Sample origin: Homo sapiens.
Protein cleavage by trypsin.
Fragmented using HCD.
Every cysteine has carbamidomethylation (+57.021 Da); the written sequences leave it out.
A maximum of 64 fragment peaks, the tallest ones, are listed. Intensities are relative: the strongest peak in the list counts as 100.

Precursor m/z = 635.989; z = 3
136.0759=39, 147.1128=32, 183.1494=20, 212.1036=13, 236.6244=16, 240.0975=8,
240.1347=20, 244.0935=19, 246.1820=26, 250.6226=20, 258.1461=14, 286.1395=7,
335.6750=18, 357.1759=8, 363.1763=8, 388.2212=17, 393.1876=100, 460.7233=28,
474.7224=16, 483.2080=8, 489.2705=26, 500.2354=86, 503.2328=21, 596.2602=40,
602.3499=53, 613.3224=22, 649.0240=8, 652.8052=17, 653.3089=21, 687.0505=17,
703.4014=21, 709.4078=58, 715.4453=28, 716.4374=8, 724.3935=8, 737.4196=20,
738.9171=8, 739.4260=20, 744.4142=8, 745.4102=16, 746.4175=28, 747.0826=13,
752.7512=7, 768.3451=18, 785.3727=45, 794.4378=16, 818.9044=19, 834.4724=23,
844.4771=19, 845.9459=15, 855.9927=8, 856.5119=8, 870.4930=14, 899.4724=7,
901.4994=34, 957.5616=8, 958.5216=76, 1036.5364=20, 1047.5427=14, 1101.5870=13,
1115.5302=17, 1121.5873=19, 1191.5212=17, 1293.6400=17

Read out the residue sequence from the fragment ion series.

Since the precursor at m/z 635.989 has charge 3+, its neutral mass is 1904.945 Da.

y ions read from the C-terminal end; the starting point is water plus a proton (19.018):
y1 147.1128: +128.0950 = K
y2 246.1820: +99.0692 = V
y4 489.2705: +243.0885 = a mass that would fit D + Q, or E + N, or G + W
y5 602.3499: +113.0794 = L/I
y6 715.4453: +113.0954 = L/I
y7 844.4771: +129.0318 = E
y8 901.4994: +57.0223 = G
y9 958.5216: +57.0222 = G
y10 1121.5873: +163.0657 = Y
y12 1293.6400: +172.0527 = a mass that would fit D + G
What remains between the final y ion and the whole peptide (MH+)? 612.31 = an unassigned stretch

Starting from a proton (1.007), the b series reads from the N-terminus:
b(n) 363.1763: +362.1690 = an unassigned stretch
b(n) 500.2354: +137.0591 = H
b(n) 613.3224: +113.0870 = L/I
b(n) 785.3727: +172.0503 = a mass that would fit D + G
b(n) 1191.5212: +406.1485 = an unassigned stretch

From these steps alone: (362.1690 Da)HL(172.0503 Da)YGGELL(243.0885 Da)VK. L is written for L/I.

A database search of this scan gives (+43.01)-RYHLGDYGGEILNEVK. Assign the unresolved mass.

362.1690 Da is (+43.01)-RY, whose residues add up to 362.170.
172.0503 Da is GD, whose residues add up to 172.048.
243.0885 Da is NE, whose residues add up to 243.086.
Total: 1904.938 Da calculated, 1904.945 Da from the precursor.

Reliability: 99%
Peak labels:
- 136.0759: immonium Y
- 147.1128: y1
- 236.6244: y4-NH3++
- 244.0935: int(NE)
- 246.1820: y2
- 250.6226: b3++
- 286.1395: int(LGD)
- 335.6750: b5++
- 357.1759: int(LNE)
- 363.1763: b2
- 393.1876: b6++
- 474.7224: b7++
- 483.2080: b3-NH3
- 489.2705: y4
- 500.2354: b3
- 503.2328: b8++
- 596.2602: b10++
- 602.3499: y5
- 613.3224: b4
- 652.8052: b11++
- 653.3089: b5-NH3
- 715.4453: y6
- 768.3451: b6-NH3
- 785.3727: b6
- 844.4771: y7
- 901.4994: y8
- 958.5216: y9
- 1121.5873: y10
- 1191.5212: b10
- 1293.6400: y12